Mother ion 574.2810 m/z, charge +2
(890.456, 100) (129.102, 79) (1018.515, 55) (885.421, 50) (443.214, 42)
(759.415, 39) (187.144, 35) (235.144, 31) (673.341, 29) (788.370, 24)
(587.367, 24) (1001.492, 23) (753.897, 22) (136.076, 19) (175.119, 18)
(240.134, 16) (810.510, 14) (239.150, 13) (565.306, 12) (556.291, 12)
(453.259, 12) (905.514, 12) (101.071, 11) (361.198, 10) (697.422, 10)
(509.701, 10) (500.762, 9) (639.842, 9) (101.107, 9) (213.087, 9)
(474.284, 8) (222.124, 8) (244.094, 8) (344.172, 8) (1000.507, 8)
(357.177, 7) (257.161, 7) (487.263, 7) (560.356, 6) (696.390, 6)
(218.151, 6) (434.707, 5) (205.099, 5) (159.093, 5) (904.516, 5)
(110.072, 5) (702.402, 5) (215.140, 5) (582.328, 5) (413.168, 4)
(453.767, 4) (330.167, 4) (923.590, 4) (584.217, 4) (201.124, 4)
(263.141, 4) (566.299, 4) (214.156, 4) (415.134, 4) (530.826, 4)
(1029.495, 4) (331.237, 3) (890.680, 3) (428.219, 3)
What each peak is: 175.119 is y1 +R | 487.263 is y4 +NTP | 673.341 is y5 +W | 788.370 is y6 +D | 885.421 is y7 +P | 443.214 is y7 2+ | 263.141 is b2 +YV | 235.144 is a2 | 136.076 is Imm-Y | 159.093 is Imm-W
Assignment: YVPDWNTPR, confident
Calculated monoisotopic mass: 1146.5458 Da | Mass error: +1.4 ppm | Bonds covered: 5 of 8 | Source protein: Ribosomal protein uS12 methylthiotransferase RimO (rimO, B2ULZ9) | Neutral mass: 1146.547 Da
Likely also present: KQMGDIIWR, charge 2, m/z 573.81; its peaks: 257.161 is b2 | 361.198 is y2 | 474.284 is y3 | 587.367 is y4 | 759.415 is y6 | 890.456 is y7 | 1018.515 is y8

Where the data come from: In terms of species, the sample is from Akkermansia muciniphila ATCC BAA-835. Experimental condition: strain: MucT (ATCC BAA-835); material: cells; medium: basal medium; treatment: vehicle control; time: 21 h. The peptides come from proteins digested with trypsin. Instrument: Orbitrap Exploris 480 (fragmentation by HCD).